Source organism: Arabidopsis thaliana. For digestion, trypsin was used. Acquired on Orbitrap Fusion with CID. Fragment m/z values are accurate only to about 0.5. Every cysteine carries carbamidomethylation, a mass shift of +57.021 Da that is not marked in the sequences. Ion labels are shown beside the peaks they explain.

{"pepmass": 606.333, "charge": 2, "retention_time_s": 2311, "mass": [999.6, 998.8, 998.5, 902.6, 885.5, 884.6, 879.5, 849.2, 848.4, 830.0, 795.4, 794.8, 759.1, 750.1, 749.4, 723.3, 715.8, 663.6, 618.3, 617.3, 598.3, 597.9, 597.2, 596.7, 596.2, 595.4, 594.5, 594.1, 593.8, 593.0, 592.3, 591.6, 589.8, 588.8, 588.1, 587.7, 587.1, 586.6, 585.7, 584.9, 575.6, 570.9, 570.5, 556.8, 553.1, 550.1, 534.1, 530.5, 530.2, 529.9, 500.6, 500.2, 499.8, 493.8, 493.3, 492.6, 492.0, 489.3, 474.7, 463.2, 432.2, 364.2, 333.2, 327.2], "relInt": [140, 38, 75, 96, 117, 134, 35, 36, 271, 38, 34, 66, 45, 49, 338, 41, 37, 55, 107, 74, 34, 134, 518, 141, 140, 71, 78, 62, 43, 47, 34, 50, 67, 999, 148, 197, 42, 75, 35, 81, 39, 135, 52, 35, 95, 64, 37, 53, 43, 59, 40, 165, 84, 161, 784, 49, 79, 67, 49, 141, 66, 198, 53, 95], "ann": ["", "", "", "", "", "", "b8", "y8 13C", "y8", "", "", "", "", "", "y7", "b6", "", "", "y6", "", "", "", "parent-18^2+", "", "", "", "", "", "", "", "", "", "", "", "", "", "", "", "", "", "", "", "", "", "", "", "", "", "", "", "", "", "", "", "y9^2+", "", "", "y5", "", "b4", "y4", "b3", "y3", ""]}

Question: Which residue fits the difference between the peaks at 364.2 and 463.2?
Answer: The separation is 99.0, consistent with valine (V) at residue mass 99.1.

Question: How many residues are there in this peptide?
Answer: The peptide has 11 residues.

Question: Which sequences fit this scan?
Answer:
1. LLHVMEGVSAR	99%